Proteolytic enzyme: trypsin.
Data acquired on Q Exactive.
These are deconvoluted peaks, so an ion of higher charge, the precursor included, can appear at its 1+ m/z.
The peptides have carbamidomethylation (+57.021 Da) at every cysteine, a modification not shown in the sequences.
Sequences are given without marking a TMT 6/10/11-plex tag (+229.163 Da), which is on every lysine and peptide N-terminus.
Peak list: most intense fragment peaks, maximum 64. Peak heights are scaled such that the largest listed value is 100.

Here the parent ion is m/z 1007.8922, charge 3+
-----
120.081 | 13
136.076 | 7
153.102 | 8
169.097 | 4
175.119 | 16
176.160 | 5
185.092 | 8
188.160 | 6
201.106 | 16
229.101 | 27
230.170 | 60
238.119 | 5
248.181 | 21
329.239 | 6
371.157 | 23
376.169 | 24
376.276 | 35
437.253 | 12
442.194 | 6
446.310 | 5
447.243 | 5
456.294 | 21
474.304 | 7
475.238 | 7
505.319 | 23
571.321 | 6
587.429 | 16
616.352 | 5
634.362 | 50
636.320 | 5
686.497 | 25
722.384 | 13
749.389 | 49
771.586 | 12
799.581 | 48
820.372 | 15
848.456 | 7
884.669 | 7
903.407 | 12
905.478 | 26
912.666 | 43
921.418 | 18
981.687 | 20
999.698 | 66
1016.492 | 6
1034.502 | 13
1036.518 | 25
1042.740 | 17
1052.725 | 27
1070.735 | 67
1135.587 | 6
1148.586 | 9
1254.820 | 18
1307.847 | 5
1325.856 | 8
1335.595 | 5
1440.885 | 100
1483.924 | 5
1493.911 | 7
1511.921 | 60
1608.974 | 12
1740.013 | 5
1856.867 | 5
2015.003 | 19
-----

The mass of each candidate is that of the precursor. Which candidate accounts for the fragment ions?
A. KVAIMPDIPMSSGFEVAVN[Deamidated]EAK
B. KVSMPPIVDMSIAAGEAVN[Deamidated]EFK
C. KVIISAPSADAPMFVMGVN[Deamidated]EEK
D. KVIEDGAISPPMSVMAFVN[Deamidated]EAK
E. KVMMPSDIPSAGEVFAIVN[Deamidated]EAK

Answer: C
Count of matched b and y ions: 3 for A, 3 for B, 20 for C, 4 for D and 3 for E.

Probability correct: 99%
Identified fragments: F immonium = 120.081 | internal AP = 169.097 | internal PS = 185.092 | internal PM-CO = 201.106 | internal PM = 229.101 | intact tag = 230.170 | internal PSAD = 371.157 | internal PMF = 376.169 | y1 = 376.276 | internal PSADA = 442.194 | internal PMFV = 475.238 | y2 = 505.319 | b1 = 587.429 | y3-H2O = 616.352 | y3 = 634.362 | b2 = 686.497 | y4 = 749.389 | a3 = 771.586 | b3 = 799.581 | y5 = 848.456 | a4 = 884.669 | y6 = 905.478 | b4 = 912.666 | b5-H2O = 981.687 | b5 = 999.698 | y7 = 1036.518 | a6 = 1042.740 | b6-H2O = 1052.725 | b6 = 1070.735 | y8 = 1135.587 | b8 = 1254.820 | b9-H2O = 1307.847 | b9 = 1325.856 | b10 = 1440.885 | a11 = 1483.924 | b11-H2O = 1493.911 | b11 = 1511.921 | b12 = 1608.974 | b13 = 1740.013